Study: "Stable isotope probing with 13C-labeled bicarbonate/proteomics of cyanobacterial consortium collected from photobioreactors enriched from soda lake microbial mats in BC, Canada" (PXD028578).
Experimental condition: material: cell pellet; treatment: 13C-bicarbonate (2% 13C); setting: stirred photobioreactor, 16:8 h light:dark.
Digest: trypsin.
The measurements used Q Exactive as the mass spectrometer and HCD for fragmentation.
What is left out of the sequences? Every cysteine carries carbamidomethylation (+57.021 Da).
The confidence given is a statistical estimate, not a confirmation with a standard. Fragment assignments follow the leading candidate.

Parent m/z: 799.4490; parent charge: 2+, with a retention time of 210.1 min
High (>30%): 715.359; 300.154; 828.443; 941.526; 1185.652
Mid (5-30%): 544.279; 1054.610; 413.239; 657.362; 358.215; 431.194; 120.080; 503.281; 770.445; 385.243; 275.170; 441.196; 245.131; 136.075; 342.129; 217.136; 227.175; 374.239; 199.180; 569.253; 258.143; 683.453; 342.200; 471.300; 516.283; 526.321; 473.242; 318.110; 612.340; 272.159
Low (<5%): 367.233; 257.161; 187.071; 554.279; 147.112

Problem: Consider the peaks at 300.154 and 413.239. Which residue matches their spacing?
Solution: With a residue mass of 113.084, leucine or isoleucine (L/I) matches the gap of 113.085.

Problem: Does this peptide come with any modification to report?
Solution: Nope.

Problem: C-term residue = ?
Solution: It is lysine (K).

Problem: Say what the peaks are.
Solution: 147.112 y1 +K; 275.170 y2 +Q; 374.239 y3 +V; 503.281 y4 +E; 715.359 y6 +PD; 828.443 y7 +L; 941.526 y8 +L; 1054.610 y9 +I; 1185.652 y10 +M; 187.071 b2 +AD; 300.154 b3 +L; 413.239 b4 +I; 544.279 b5 +M; 657.362 b6 +I; 770.445 b7 +L; 257.161 y2-H2O; 258.143 y2-NH3; 272.159 a3; 385.243 a4; 516.283 a5; 199.180 int(LI-CO); 217.136 int(IM-CO); 227.175 int(LI); 245.131 int(IM); 342.129 int(PDE); 342.200 int(DLI); 358.215 int(LIM); 441.196 int(PDEV); 471.300 int(LIMI); 473.242 int(DLIM); 569.253 int(PDEVQ)

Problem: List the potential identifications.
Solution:
1. ADLIMILLPDEVQK (secure, 99%)